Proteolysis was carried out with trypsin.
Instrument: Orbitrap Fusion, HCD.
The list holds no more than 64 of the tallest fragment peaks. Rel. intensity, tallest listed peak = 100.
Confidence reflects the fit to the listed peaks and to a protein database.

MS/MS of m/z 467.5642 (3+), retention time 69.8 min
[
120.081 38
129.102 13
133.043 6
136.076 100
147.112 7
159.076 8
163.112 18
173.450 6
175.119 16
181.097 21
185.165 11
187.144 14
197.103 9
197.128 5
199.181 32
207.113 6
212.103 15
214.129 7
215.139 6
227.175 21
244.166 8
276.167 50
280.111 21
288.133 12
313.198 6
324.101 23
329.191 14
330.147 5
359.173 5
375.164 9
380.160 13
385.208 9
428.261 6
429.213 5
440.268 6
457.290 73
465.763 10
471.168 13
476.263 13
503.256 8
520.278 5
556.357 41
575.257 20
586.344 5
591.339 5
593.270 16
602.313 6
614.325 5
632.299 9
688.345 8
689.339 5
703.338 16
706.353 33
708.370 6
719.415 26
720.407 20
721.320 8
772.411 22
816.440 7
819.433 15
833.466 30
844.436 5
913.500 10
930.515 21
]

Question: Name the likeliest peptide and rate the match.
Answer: YC[Carbamidomethyl]FPNYVGRPK 99%

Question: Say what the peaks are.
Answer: 147.112 is y1 | 244.166 is y2 | 457.290 is y4 | 556.357 is y5 | 719.415 is y6 | 833.466 is y7 | 930.515 is y8 | 465.763 is y8^2+ | 324.101 is b2 | 471.168 is b3 | 129.102 is y1-H2O | 440.268 is y4-NH3 | 816.440 is y7-NH3 | 913.500 is y8-NH3 | 212.103 is PN internal | 214.129 is GR internal | 313.198 is VGR internal | 359.173 is FPN internal | 375.164 is PNY internal | 476.263 is YVGR internal | 120.081 is immonium F | 133.043 is immonium C(cam) | 136.076 is immonium Y

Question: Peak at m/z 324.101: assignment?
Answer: m/z: 324.101 | Ion: b2 | Description: the first 2 residues (YC), charge 1+